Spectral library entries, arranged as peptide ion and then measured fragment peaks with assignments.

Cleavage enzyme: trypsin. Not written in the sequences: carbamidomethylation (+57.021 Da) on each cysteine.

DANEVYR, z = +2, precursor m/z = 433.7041
84.039 7
84.080 7
84.092 7
86.103 7
87.047 7
88.034 7
89.063 7
102.053 7 Imm-E
106.030 7
110.075 7
118.009 7
122.079 7
129.103 17
134.085 7
141.057 7
141.082 7
159.079 34 a2
160.072 7
160.086 7
175.112 17 y1
177.112 24
183.106 7
187.021 7
187.071 24 b2
195.076 7
201.119 7
204.130 7
205.125 7
216.096 7
226.075 7
229.057 7
229.077 7
240.118 7
244.085 24
258.139 7
263.157 7
276.153 7
301.107 17 b3
315.202 24
334.141 15
338.170 41
338.185 59 y2
369.178 17
393.180 17
416.262 34
430.151 17 b4
437.239 34 y3
438.255 17
484.220 17
522.780 24
566.254 17
566.292 49 y4
567.279 17
585.265 15
603.247 22
629.317 17
662.358 17
663.315 41 y5-NH3
673.338 17
680.317 15
680.329 100 y5
761.332 17
761.372 15
762.349 17
Match probability: 0.99